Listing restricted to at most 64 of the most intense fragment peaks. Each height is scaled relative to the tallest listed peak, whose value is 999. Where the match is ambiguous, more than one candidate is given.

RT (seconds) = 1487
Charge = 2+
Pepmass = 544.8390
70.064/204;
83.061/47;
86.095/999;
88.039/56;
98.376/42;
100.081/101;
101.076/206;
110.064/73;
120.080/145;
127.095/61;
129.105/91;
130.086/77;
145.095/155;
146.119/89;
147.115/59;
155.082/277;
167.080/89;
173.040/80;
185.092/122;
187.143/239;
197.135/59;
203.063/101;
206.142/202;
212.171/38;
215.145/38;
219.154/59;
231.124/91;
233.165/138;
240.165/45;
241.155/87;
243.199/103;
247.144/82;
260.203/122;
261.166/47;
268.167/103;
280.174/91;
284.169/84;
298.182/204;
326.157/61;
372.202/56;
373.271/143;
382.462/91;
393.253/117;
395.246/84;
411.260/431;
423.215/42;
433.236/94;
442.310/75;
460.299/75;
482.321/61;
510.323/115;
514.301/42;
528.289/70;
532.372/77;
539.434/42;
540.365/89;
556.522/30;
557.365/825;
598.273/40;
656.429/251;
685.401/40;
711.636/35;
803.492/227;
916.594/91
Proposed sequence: ATIFVPSILK
How sure: 0.99
Elemental formula: C53H89N11O13; Monoisotopic mass: 1087.6641 Da; Mass error: -0.6 ppm; Explained intensity: 59%; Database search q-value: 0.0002; Neutral mass: 1087.663 Da; Cleavage: one end was not made by the enzyme; Residues the ladder does not order: A1-T2
Peak annotations: 147.115 (y1), 260.203 (y2), 373.271 (y3), 460.299 (y4), 557.365 (y5), 656.429 (y6), 803.492 (y7), 916.594 (y8), 433.236 (b4), 130.086 (y1-NH3), 442.310 (y4-H2O), 393.253 (y7-H2O++), 155.082 (b2-H2O), 268.167 (b3-H2O), 514.301 (b5-H2O), 145.095 (a2), 167.080 (int. PS-H2O), 185.092 (int. PS), 247.144 (int. FV), 411.260 (int. PSIL), 70.064 (imm P), 86.095 (imm L/I), 120.080 (imm F)

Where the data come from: Species sampled: Apis mellifera. The sample: material: sperm; time: adult male, 2-3 weeks after emergence; method: MudPIT, strong cation exchange then C18, Agilent QTOF. Cleaved with trypsin.